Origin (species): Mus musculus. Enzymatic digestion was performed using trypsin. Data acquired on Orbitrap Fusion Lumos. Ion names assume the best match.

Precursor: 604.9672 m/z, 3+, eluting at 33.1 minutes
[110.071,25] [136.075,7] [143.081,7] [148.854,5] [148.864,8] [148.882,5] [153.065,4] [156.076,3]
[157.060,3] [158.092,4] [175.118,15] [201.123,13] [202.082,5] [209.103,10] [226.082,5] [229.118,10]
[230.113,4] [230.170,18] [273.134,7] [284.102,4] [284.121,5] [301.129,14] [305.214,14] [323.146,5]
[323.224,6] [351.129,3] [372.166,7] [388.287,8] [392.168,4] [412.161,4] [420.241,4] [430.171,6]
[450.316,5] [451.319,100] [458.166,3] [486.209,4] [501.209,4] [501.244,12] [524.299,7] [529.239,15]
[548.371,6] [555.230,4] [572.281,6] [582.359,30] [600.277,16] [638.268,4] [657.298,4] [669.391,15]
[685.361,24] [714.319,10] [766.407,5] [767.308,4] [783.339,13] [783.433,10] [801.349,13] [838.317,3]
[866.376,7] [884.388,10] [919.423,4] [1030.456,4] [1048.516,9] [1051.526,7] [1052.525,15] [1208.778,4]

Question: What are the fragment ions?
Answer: imm H (110.07); imm Y (136.08); a2 (201.12); int NS (202.08); int HA (209.10); b2 (229.12); int TQ (230.11); int YH-CO (273.13); int YH (301.13); tag ion (305.21); int HAGG (323.15); int YHA (372.17); int EYH-H2O (412.16); int EYH (430.17); y1 (451.32); int EYHA (501.21); a4 (501.24); b4 (529.24); a5 (572.28); y2 (582.36); b5 (600.28); b6 (657.30); y3 (669.39); b7 (714.32); y4-NH3 (766.41); b8-H2O (783.34); y4 (783.43); b8 (801.35); b9-H2O (884.39); b10 (1030.46)

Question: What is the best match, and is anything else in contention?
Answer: VEYHAGGSTQNSMK[TMTpro]
Probability correct: 0.99

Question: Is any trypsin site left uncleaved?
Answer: The peptide contains none.